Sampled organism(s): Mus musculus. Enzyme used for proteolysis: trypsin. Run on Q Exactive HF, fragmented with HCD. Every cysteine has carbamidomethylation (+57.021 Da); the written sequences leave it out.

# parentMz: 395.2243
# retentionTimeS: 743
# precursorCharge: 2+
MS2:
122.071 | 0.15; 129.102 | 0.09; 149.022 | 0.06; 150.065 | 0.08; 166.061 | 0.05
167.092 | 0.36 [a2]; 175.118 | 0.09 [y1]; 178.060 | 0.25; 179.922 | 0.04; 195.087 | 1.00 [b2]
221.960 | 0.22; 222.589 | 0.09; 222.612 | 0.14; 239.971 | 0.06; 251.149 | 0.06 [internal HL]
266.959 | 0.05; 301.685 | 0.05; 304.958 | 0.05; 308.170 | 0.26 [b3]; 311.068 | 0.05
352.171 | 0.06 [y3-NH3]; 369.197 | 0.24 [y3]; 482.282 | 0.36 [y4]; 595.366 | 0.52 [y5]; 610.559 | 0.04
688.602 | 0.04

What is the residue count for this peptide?
The peptide is 7 residues long.

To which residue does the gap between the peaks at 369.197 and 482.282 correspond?
Gap 113.085: leucine or isoleucine (L/I), residue mass 113.084.

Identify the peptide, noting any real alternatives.
GHLLHGR, probability 98%

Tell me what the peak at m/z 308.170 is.
The m/z 308.170 peak is b3, meaning the first 3 residues (GHL), charge 1+.

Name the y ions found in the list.
y1, y3, y4 and y5.

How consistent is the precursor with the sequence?
The theoretical m/z is 395.2276, which gives an error of -8.2 ppm.